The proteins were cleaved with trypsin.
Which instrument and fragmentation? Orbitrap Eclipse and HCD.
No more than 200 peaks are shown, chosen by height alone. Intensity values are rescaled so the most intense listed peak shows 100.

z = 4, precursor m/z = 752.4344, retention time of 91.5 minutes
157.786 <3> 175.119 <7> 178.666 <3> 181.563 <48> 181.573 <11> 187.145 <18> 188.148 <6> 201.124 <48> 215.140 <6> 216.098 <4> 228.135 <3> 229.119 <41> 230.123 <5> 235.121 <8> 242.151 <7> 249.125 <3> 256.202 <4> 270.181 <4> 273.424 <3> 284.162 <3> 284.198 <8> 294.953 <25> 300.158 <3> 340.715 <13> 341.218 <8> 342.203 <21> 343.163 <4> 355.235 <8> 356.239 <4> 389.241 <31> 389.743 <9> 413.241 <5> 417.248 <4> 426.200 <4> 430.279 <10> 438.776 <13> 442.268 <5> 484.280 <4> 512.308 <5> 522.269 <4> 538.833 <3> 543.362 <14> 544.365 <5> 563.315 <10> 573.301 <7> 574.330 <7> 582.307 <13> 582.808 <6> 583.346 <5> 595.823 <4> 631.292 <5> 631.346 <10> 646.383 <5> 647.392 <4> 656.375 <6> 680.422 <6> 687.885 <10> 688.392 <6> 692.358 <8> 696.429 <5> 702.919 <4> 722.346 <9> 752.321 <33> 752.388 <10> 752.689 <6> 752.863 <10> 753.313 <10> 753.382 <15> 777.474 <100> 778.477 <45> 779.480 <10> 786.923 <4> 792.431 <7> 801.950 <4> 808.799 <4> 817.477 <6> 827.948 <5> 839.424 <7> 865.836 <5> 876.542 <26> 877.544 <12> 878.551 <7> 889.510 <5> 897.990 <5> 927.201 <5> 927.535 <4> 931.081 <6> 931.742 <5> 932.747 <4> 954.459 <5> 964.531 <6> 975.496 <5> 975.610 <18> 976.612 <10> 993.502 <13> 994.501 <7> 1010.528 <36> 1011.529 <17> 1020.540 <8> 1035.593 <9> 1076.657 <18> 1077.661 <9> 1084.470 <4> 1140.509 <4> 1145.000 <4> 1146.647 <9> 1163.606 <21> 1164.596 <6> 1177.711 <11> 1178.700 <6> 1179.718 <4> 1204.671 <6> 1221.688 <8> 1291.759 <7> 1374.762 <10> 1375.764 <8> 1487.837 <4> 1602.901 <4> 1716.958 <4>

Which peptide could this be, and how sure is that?
VELAK(ac)LIEHEK(ac)IDLNTTVVPHIVVGR
Reliability: good

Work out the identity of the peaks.
y7 = 777.47, a2 = 201.12, y7 13C = 778.48, b2 = 229.12, y7^2 = 389.24, y8 = 876.54, b3 = 342.20, y9 = 975.61, y10 = 1076.66, y5 = 543.36, y8^2 = 438.78, y6^2 = 340.72, y8 13C = 877.54, y11 = 1177.71, y9 13C = 976.61, b11^2 = 687.89, b11 = 1374.76, y7 13C2 = 779.48, y4 = 430.28, y10 13C = 1077.66, y7^2 13C = 389.74, internal-PH = 235.12, internal-K(ac)L = 284.20, b11 13C = 1375.76, internal-LAK(ac) = 355.24, y6^2 13C = 341.22, y1 = 175.12, y12 = 1291.76, internal-AK(ac) = 242.15, y8 13C2 = 878.55, y6 = 680.42, b10 = 1204.67, b11^2 13C = 688.39, y5 13C = 544.37, b4 = 413.24, b2 13C = 230.12, b6 = 696.43, internal-K(ac)IDL = 512.31, b5 = 583.35, y12^2 = 646.38, internal-K(ac)L-28 = 256.20, b12 = 1487.84, y13^2 = 702.92, internal-ELAK(ac) = 484.28, b13^2 = 801.95, internal-LAK(ac) 13C = 356.24, y21^3 = 808.80, internal-NT = 216.10, internal-DLN = 343.16, internal-LN = 228.14, internal-EK(ac) = 300.16, y10^2 = 538.83

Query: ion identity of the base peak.
The ion observed at m/z 777.474 is y7. It represents the last 7 residues (PHIVVGR), charge 1+.

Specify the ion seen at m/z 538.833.
Identity of m/z 538.833: y10^2 - the last 10 residues (TVVPHIVVGR), charge 2+.